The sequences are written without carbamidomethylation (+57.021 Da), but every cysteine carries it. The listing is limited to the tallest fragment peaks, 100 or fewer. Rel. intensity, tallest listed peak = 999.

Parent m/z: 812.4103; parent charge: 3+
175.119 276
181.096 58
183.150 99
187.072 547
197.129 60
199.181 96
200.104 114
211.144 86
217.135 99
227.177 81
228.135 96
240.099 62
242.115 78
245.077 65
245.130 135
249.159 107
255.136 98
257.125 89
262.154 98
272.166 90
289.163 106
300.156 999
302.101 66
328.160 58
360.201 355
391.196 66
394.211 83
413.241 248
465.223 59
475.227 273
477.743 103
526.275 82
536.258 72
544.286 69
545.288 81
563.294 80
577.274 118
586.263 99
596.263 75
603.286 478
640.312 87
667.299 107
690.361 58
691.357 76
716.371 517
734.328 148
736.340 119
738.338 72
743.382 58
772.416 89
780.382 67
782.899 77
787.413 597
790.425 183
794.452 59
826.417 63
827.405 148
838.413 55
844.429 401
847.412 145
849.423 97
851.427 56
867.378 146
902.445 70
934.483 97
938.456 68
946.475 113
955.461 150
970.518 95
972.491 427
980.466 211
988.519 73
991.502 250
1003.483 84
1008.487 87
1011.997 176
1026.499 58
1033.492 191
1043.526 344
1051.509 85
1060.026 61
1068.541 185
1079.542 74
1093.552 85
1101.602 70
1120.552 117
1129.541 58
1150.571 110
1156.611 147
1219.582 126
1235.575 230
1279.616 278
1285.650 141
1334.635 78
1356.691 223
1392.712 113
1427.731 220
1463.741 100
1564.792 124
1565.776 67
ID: DALLMAQQHAAELAQQLQDANR
P(correct): 99%
Modified residues: none
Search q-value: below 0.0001
Measured neutral mass: 2434.209 Da
Order taken from the database: D1-A2, A6-Q7
Labelled peaks:
y1: 175.119
b2: 187.072
LL-CO internal: 199.181
AQ internal: 200.104
LL internal: 227.177
QQ internal: 257.125
y2: 289.163
b3: 300.156
AQQ internal: 328.160
y3: 360.201
b4: 413.241
AQQH internal: 465.223
y4: 475.227
y8-H2O++: 477.743
b5-H2O: 526.275
b5: 544.286
y5-NH3: 586.263
y5: 603.286
b12++: 640.312
y6: 716.371
b7: 743.382
y14++: 782.899
y7-H2O: 826.417
y7-NH3: 827.405
y15-NH3++: 838.413
y7: 844.429
b16-H2O++: 851.427
y16-NH3++: 902.445
y17++: 946.475
y8-NH3: 955.461
y8: 972.491
y18-NH3++: 1003.483
y18++: 1011.997
y9-NH3: 1026.499
y9: 1043.526
y19-NH3++: 1060.026
y19++: 1068.541
b10: 1079.542
b11: 1150.571
y10: 1156.611
b12: 1279.616
y11: 1285.650
y12: 1356.691
b13: 1392.712
y13: 1427.731
b14: 1463.741
y14: 1564.792
Likely co-fragmented peptide: LNPQHTVPTIVDEGFPLWESR, 3+, precursor 812.42. Ions: b2 228.135, y2 262.154, y3 391.196, y4 577.274, y5 690.361, b6 691.357, y6 787.413, b7 790.425, y7 934.483, b9 988.519, y8 991.502, y9 1120.552, y10 1235.575, y11 1334.635

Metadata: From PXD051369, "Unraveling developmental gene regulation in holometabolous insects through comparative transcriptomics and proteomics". The material is from Bombyx mori. Sample details: material: whole animal; time: pupa, day 3 post-pupation; stage: pupa. Protease for the digest: trypsin. The fragmentation method was HCD, and the measurements were made on Orbitrap Exploris 480.